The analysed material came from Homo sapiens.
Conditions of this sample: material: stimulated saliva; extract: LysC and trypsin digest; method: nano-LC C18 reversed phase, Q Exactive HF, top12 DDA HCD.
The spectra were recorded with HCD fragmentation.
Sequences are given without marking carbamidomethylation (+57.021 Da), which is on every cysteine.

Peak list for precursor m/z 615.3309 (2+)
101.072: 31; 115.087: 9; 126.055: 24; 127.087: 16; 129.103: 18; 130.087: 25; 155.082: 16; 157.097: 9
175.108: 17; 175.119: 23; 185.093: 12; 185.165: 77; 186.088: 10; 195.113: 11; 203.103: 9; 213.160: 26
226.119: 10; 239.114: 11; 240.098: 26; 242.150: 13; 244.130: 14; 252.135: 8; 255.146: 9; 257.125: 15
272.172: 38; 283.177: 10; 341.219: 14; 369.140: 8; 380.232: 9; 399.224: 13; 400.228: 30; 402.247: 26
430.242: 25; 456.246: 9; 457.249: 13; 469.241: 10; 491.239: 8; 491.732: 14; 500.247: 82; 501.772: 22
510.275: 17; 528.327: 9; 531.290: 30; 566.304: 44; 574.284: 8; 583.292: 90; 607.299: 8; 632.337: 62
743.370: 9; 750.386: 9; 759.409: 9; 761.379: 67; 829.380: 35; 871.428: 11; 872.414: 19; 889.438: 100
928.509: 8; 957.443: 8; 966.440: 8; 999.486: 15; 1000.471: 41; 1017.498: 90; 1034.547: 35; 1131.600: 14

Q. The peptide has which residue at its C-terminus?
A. Arginine (R).

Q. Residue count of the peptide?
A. The peptide is 11 residues long.

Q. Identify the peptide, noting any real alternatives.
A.
1) VIQQETTGTPR 99%

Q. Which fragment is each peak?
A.
- 101.072: immonium Q
- 175.108: int(TT-28)
- 175.119: y1
- 185.093: int(TT-18)
- 185.165: a2
- 203.103: int(TT)
- 213.160: b2
- 242.150: int(IQ)
- 255.146: y2-17
- 257.125: int(QQ)
- 272.172: y2
- 341.219: b3
- 430.242: y4
- 500.247: y9-18^2
- 531.290: y5
- 632.337: y6
- 743.370: y7-18
- 761.379: y7
- 871.428: y8-18
- 872.414: y8-17
- 889.438: y8
- 999.486: y9-18
- 1000.471: y9-17
- 1017.498: y9

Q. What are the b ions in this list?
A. b2 and b3.